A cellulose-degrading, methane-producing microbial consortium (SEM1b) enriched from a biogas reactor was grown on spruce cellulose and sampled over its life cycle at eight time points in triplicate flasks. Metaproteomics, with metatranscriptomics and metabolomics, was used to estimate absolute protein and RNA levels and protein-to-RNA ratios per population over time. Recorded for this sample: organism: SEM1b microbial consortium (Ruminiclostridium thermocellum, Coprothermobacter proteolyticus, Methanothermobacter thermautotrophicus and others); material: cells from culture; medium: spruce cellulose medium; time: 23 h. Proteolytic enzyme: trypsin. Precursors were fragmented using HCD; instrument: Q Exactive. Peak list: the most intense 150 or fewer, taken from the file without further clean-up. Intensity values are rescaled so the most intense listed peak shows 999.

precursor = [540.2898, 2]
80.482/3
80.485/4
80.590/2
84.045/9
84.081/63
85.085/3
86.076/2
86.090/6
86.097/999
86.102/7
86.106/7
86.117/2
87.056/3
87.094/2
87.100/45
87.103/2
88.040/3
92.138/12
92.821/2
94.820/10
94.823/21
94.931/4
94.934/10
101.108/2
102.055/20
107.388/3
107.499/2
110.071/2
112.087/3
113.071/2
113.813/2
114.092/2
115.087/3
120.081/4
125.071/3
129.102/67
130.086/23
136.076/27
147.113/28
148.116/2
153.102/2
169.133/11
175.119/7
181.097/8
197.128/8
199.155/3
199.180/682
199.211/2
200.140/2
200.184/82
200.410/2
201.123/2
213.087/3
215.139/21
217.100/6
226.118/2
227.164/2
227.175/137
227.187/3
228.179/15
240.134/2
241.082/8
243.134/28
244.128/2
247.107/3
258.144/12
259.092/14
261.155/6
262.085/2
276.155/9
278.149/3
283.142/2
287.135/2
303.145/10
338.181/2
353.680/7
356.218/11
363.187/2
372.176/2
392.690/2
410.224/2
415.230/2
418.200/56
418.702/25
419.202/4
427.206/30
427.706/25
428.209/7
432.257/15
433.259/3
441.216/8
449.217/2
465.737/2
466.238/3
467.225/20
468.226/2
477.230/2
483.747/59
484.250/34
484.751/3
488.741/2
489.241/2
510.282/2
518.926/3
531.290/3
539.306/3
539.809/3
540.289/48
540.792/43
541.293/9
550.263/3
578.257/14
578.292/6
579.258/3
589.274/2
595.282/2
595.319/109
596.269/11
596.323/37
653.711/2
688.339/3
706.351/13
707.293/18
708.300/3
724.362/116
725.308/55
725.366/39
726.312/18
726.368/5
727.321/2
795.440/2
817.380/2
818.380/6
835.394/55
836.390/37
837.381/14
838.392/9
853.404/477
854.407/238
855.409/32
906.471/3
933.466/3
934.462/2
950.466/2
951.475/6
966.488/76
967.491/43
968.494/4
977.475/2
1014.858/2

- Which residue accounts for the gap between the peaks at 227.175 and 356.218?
  The step is 129.043; glutamate (E) has residue mass 129.043 and matches it.

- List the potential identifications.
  {"LIEEYREK": "99%"}

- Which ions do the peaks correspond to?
  84.045 -> imm E-H2O, 84.081 -> imm K-NH3, 85.085 -> imm K-NH3 isotope, 86.097 -> imm L/I, 101.108 -> imm K, 102.055 -> imm E, 112.087 -> imm R-NH3, 129.102 -> y1-H2O, 130.086 -> y1-NH3, 136.076 -> imm Y, 147.113 -> y1, 148.116 -> y1 isotope, 199.180 -> a2, 200.184 -> a2 isotope, 215.139 -> internal IE-CO, 227.175 -> b2, 228.179 -> b2 isotope, 241.082 -> internal EE-H2O, 243.134 -> internal IE, 258.144 -> y2-H2O, 259.092 -> internal EE, 276.155 -> y2, 353.680 -> y5-H2O^2, 356.218 -> b3, 372.176 -> internal IEE, 415.230 -> y3-NH3, 418.200 -> y6-H2O^2, 418.702 -> y6-H2O^2 isotope, 419.202 -> y6-H2O^2 2nd isotope, 427.206 -> y6^2, 427.706 -> y6^2 isotope, 428.209 -> y6^2 2nd isotope, 432.257 -> y3, 433.259 -> y3 isotope, 449.217 -> internal EYR, 483.747 -> y7^2, 484.250 -> y7^2 isotope, 484.751 -> y7^2 2nd isotope, 531.290 -> precursor-H2O^2, 540.289 -> precursor^2, 540.792 -> precursor^2 isotope, 541.293 -> precursor^2 2nd isotope, 578.257 -> internal EEYR, 578.292 -> y4-NH3, 579.258 -> internal EEYR isotope, 595.319 -> y4, 596.323 -> y4 isotope, 706.351 -> y5-H2O, 724.362 -> y5, 725.366 -> y5 isotope, 726.368 -> y5 2nd isotope, 835.394 -> y6-H2O, 836.390 -> y6-H2O isotope, 853.404 -> y6, 854.407 -> y6 isotope, 855.409 -> y6 2nd isotope, 933.466 -> b7, 934.462 -> b7 isotope, 966.488 -> y7, 967.491 -> y7 isotope, 968.494 -> y7 2nd isotope

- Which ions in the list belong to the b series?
  b2, b3 and b7.

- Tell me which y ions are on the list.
  y1, y2, y3, y4, y5, y6 and y7.

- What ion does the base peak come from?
  The peak at m/z 86.097 comes from imm L/I, that is, the immonium ion of leucine or isoleucine.

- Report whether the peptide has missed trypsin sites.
  1 missed: after R6.